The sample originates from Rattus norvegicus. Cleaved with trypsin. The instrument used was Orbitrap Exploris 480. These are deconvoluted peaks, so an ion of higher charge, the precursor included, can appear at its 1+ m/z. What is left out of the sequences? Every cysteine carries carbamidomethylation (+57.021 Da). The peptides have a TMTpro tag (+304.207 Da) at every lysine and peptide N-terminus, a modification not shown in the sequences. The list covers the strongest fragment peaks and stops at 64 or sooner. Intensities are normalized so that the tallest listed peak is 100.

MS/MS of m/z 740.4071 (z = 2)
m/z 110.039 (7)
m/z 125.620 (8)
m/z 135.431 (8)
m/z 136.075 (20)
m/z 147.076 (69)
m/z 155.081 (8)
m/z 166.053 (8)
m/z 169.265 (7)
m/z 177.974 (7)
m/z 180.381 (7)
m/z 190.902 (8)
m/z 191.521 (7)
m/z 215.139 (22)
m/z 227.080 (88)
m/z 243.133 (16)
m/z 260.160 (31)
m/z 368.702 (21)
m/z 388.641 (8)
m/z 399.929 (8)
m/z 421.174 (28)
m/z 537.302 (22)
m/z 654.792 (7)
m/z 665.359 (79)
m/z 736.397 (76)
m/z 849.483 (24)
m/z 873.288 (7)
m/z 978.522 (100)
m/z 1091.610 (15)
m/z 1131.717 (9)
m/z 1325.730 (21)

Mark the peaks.
147.076 y1 +Q | 260.160 y2 +L | 537.302 b2 +TM | 665.359 b3 +Q | 736.397 b4 +A | 849.483 b5 +L | 978.522 b6 +E | 1091.610 b7 +I | 243.133 y2-NH3

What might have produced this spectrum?
TMQALEIELQ - confident

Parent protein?
Keratin, type I cytoskeletal 17 (Krt17, Q6IFU8), residues 306 to 315; it is shared, with other genes numbering 1.

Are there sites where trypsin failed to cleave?
No missed sites.

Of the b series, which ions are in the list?
b2, b3, b4, b5, b6 and b7.